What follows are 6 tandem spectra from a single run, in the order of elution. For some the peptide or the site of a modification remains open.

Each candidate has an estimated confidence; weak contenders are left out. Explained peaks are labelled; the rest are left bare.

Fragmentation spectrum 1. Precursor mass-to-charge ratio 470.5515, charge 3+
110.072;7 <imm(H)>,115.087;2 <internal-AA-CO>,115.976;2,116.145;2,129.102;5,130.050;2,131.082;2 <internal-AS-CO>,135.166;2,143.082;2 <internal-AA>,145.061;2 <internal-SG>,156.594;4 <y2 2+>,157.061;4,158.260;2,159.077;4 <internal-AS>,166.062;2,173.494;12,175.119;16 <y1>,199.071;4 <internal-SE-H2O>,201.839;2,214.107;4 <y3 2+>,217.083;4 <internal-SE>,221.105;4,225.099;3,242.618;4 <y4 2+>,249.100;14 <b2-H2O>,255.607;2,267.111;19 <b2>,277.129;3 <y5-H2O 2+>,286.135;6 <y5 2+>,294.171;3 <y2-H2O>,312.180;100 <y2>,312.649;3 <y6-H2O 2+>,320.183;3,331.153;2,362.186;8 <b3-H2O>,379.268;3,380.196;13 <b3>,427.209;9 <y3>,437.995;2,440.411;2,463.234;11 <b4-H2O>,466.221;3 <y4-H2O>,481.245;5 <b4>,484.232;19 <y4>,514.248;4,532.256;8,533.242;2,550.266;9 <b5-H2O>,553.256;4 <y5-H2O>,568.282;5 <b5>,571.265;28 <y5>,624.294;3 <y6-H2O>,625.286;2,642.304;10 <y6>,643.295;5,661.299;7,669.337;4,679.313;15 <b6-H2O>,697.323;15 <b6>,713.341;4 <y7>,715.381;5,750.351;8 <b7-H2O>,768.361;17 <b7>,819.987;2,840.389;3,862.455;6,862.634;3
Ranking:
  EHLTSEAASGN[+0.9840]HR (near certain)
Measured neutral mass: 1408.633 Da

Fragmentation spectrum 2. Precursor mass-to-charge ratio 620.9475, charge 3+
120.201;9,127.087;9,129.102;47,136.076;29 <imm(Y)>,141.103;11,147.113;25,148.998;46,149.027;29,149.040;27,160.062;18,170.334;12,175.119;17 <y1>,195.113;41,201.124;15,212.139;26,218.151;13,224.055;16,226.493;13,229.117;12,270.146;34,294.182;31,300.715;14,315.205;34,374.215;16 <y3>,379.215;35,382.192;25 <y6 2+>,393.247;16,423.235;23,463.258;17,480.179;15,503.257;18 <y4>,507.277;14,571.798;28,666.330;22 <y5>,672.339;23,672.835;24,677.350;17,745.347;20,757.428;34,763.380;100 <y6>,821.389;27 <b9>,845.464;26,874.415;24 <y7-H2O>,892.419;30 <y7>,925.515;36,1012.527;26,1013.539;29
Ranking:
  AGKGESAGYM[+15.9949]EPYEAQR with an M+1 precursor (very likely)
Measured neutral mass: 1859.821 Da (M+1 peak)

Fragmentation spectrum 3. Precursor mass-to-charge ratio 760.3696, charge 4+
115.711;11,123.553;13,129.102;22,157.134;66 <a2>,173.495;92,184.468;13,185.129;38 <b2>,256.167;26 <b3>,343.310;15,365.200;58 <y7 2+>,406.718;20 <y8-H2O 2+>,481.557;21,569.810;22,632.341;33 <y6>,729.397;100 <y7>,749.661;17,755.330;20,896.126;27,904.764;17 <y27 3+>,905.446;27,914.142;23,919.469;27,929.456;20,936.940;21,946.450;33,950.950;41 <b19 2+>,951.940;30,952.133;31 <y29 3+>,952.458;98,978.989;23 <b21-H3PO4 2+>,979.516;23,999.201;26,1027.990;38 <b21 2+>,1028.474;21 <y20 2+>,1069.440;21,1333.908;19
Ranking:
  ALAAGADSPKTEEARPS[+79.9663]PAPGPGTPTGTPTR (toss-up)
  ALAAGADS[+79.9663]PKTEEARPSPAPGPGTPTGTPTR (long shot)
The site of the modification is ambiguous.
Measured neutral mass: 3037.449 Da

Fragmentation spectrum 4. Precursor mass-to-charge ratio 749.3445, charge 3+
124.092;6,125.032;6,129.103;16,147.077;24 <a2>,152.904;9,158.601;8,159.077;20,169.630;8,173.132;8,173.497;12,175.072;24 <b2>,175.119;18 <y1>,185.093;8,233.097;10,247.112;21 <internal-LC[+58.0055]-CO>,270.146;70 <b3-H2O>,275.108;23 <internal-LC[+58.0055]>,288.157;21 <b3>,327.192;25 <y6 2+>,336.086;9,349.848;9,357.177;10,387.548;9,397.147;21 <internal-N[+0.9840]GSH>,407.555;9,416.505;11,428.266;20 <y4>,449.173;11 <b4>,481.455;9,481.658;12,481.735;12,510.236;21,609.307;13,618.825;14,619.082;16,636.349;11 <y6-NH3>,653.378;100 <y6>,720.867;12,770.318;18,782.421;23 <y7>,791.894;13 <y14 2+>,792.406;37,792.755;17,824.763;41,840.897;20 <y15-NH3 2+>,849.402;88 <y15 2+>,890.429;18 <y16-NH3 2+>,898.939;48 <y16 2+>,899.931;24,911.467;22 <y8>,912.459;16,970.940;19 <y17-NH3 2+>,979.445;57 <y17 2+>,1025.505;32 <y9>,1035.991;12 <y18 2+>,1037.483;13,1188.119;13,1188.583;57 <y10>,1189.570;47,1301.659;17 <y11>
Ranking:
  SSLC[+58.0055]VN[+0.9840]GSHIYNEEPQGPVR with an M+1 precursor (very likely)
Measured neutral mass: 2245.012 Da (M+1 peak)

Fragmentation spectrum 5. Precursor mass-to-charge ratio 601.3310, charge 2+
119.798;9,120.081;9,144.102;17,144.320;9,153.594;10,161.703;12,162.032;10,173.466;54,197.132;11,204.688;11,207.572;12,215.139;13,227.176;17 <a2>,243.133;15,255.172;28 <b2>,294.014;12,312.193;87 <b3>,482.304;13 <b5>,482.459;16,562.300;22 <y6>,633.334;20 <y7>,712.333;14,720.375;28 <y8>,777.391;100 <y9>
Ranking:
  [+27.9949]-LLGLGSASGSVGR (very likely)
Measured neutral mass: 1200.647 Da

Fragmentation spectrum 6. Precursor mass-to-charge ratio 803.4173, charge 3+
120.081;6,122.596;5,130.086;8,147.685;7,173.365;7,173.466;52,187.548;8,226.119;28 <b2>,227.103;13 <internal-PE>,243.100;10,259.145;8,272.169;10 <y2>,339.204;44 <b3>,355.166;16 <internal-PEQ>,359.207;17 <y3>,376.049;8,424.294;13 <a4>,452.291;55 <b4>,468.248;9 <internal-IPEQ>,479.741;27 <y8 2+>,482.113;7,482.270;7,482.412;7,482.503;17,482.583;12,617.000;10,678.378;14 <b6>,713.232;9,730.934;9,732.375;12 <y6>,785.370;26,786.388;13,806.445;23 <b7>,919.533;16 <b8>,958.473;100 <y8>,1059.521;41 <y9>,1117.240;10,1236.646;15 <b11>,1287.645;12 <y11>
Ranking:
  PQLIPEQITTDITPEC[+58.0055]LVSPR (near certain)
Measured neutral mass: 2407.230 Da; Cleavage: one end was not made by the enzyme

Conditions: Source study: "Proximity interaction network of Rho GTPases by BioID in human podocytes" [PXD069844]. The material is from Homo sapiens. Experimental condition: material: immortalized podocytes, streptavidin pulldown; treatment: BioID bait Rac1; genotype: wild type. Proteolysis: trypsin. Data were collected on Orbitrap Fusion.